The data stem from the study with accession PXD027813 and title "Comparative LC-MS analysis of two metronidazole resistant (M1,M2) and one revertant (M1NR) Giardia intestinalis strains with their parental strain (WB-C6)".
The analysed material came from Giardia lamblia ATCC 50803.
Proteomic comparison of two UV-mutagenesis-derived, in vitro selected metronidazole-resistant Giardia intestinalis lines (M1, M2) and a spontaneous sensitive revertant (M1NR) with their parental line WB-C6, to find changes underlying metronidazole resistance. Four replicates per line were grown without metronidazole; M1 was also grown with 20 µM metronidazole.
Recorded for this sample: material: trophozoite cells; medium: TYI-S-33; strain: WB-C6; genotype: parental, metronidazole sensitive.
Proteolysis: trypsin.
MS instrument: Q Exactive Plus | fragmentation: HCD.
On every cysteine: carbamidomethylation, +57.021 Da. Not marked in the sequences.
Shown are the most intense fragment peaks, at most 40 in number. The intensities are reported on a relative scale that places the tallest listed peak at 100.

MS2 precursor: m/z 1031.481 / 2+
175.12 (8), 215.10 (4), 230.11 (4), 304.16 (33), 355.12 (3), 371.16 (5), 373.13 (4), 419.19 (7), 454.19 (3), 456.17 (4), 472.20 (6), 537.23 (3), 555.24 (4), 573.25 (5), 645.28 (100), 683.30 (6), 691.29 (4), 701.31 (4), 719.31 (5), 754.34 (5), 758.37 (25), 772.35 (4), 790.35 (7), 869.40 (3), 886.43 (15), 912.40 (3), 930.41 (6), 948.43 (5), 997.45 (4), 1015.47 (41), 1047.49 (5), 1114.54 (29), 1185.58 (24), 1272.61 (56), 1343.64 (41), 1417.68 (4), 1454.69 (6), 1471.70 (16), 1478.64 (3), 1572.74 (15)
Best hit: VDSSTTQASAVEQLPEDER
Posterior probability: 99%
Runners-up: nothing close
PTMs: none
Formula: C83H136N24O37
Calculated mass: 2060.9498 Da
Backbone bonds with an ion: 14 of 18
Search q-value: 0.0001
Observed mass: 2060.947 Da
Assigned peaks: 175.12: y1, 215.10: b2, 230.11: int. TQ, 304.16: y2, 371.16: b4-H2O, 419.19: y3, 472.20: b5-H2O, 573.25: b6-H2O, 645.28: y5, 701.31: b7-H2O, 758.37: y6, 772.35: b8-H2O, 790.35: b8, 869.40: y7-NH3, 886.43: y7, 930.41: b10-H2O, 948.43: b10, 997.45: y8-H2O, 1015.47: y8, 1047.49: b11, 1114.54: y9, 1185.58: y10, 1272.61: y11, 1343.64: y12, 1417.68: b14, 1454.69: y13-NH3, 1471.70: y13, 1572.74: y14